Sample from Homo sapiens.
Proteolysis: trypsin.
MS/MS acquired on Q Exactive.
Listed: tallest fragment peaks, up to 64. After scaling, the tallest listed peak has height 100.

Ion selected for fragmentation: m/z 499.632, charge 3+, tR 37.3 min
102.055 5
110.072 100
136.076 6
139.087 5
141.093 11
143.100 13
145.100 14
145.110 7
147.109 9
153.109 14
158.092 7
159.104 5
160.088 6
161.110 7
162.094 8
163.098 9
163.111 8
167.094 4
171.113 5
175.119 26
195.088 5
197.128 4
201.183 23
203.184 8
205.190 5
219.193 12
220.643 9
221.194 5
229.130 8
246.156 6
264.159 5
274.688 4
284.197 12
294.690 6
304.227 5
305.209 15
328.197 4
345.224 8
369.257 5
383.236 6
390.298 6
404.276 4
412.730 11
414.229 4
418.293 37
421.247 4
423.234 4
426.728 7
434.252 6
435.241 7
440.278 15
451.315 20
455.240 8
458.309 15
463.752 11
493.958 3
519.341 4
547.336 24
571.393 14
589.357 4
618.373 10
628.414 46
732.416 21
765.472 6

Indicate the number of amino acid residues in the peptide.
Residue count: 11.

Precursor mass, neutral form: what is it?
A neutral mass of 1495.874 Da follows from (m/z − 1.00728) × 3.

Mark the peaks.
{"y1 +R": 175.119, "y2 +A": 246.156, "y3 +V": 345.224, "y4 +L": 458.309, "y5 +L": 571.393, "y6 +G": 628.414, "y7 +H": 765.472, "y7^2+": 383.236, "b1 +[iTRAQ8plex]-L": 418.293, "b2 +E": 547.336, "b3 +A": 618.373, "b4 +N": 732.416, "b5^2+ +H": 435.241, "b6^2+ +G": 463.752, "y1-NH3": 158.092, "y2-NH3": 229.130, "y3-NH3": 328.197, "b5-NH3^2+": 426.728, "b6-NH3^2+": 455.240, "a1": 390.298, "a2": 519.341, "parent-NH3^3+": 493.958, "HG-CO internal": 167.094, "GL internal": 171.113, "HG internal": 195.088, "GLL internal": 284.197, "E immonium": 102.055, "H immonium": 110.072}

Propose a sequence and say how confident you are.
[iTRAQ8plex]-LEANHGLLVAR - 99%